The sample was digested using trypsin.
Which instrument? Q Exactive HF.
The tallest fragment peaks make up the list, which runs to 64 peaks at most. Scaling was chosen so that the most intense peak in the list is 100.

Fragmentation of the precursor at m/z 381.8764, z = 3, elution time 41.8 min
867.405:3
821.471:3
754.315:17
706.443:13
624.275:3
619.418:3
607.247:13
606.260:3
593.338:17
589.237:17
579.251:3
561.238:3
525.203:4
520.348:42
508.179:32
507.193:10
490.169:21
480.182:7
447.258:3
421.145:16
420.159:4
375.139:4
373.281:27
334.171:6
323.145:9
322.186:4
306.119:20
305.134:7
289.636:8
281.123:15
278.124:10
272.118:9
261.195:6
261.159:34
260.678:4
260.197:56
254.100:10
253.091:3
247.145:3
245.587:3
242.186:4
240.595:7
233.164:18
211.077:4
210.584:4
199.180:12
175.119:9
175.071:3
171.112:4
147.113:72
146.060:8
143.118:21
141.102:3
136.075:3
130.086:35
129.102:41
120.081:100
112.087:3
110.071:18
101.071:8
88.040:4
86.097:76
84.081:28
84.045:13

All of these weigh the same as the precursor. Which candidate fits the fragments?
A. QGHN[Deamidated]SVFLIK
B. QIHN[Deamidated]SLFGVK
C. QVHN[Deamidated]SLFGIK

Option: A; peptide: QGHN[Deamidated]SVFLIK. Match counts for b and y ions: 11 for A, 1 for B and 2 for C.

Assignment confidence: 0.99
Interpreted peaks:
- Imm-Q-NH3, 84.045
- Imm-K-NH3, 84.081
- Imm-L/I, 86.097
- a1, 101.071
- Imm-H, 110.071
- Imm-F, 120.081
- y1-H2O, 129.102
- y1-NH3, 130.086
- y1, 147.113
- b4-H2O²⁺, 210.584
- b4-NH3²⁺, 211.077
- int. FL-CO, 233.164
- y2-H2O, 242.186
- int. VF, 247.145
- int. HN[Deamidated], 253.091
- b5-H2O²⁺, 254.100
- y2, 260.197
- y4²⁺, 260.678
- int. FL, 261.159
- b3-H2O, 305.134
- b3-NH3, 306.119
- b3, 323.145
- y3, 373.281
- b4-H2O, 420.159
- b4-NH3, 421.145
- int. SVFL, 447.258
- b5-H2O, 507.193
- b5-NH3, 508.179
- y4, 520.348
- b5, 525.203
- b6-H2O, 606.260
- b6-NH3, 607.247
- y5, 619.418
- b6, 624.275
- y6, 706.443
- b7-NH3, 754.315
- y7, 821.471
- b8-NH3, 867.405